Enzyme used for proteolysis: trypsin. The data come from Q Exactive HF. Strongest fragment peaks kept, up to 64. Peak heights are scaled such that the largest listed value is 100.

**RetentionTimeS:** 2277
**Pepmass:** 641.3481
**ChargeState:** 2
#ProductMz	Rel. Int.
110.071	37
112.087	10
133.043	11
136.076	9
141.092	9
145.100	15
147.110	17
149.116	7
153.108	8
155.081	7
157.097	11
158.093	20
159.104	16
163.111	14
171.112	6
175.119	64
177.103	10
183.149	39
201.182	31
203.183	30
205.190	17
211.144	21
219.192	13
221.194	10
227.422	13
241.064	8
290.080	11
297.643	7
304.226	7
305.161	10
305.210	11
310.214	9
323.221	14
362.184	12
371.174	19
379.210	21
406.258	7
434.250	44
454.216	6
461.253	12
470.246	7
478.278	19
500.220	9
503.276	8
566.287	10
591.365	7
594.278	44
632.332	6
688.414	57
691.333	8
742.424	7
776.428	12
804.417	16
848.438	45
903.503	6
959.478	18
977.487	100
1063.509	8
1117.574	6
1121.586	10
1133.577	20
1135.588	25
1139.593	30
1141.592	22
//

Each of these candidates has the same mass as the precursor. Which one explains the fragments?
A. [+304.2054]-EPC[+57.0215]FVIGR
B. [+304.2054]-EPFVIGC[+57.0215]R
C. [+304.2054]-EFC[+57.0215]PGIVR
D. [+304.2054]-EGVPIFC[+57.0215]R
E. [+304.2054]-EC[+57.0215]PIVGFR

Best fit: E

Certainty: firm
Peaks accounted for: 175.119: y1, 379.210: y3, 478.278: y4, 591.365: y5, 688.414: y6, 848.438: y7, 434.250: b1, 594.278: b2, 691.333: b3, 804.417: b4, 903.503: b5, 158.093: y1-NH3, 305.161: y2-NH3, 362.184: y3-NH3, 461.253: y4-NH3, 406.258: a1, 566.287: a2, 776.428: a4, 310.214: int PIV, 371.174: int C[+57.0215]PI, 470.246: int C[+57.0215]PIV, 112.087: imm(R-NH3), 133.043: imm(C(cam)), 305.210: whole tag